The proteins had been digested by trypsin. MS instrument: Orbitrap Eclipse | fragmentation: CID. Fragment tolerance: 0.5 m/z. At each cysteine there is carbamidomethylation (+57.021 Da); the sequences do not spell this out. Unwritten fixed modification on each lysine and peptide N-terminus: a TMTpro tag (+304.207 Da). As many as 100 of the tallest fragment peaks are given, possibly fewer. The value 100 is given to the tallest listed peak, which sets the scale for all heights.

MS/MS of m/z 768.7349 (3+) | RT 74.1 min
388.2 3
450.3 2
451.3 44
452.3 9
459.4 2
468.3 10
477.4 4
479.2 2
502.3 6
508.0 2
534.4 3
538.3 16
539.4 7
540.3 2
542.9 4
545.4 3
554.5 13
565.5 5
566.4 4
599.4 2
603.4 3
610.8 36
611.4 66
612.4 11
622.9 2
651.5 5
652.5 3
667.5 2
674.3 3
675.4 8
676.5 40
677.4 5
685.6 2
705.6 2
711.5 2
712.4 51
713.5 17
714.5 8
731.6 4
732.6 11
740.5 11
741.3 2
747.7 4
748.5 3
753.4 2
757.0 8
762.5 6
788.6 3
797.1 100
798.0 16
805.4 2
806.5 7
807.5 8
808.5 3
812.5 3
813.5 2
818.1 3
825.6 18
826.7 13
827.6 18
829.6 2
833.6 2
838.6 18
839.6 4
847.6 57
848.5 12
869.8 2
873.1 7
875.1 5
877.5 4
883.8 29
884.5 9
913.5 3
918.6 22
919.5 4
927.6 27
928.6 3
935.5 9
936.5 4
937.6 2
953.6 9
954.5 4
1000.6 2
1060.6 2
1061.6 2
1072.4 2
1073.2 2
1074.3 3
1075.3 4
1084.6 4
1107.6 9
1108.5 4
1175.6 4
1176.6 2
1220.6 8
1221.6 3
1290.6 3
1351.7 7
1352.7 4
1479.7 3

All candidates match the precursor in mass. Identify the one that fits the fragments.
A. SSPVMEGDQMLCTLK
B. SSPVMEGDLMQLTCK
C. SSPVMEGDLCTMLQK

It's B: SSPVMEGDLMQLTCK. Ion matches (b and y): 11 for A, 19 for B and 12 for C.

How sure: 99%
Marked peaks:
y(1): 451.3
y(1) 13C: 452.3
b(6)²⁺ or y(5)-H2O²⁺: 468.3
b(2): 479.2
b(8)²⁺: 554.5
y(7)²⁺: 599.4
b(9)²⁺: 610.8
y(2): 611.4
y(2) 13C: 612.4
b(4): 675.4
b(10)²⁺: 676.5
y(9)²⁺: 685.6
y(3): 712.4
y(3) 13C: 713.5
b(11)²⁺: 740.5
b(12)²⁺: 797.1
b(5): 806.5
y(4)-H2O: 807.5
y(4): 825.6
b(13)-H2O²⁺: 838.6
b(13)²⁺: 847.6
y(13)²⁺: 913.5
b(14)-H2O²⁺: 918.6
b(14)²⁺: 927.6
b(6): 935.5
b(6) 13C: 936.5
y(5): 953.6
y(5) 13C: 954.5
y(6): 1084.6
b(8): 1107.6
b(8) 13C: 1108.5
b(9): 1220.6
b(9) 13C: 1221.6
b(10): 1351.7
b(11): 1479.7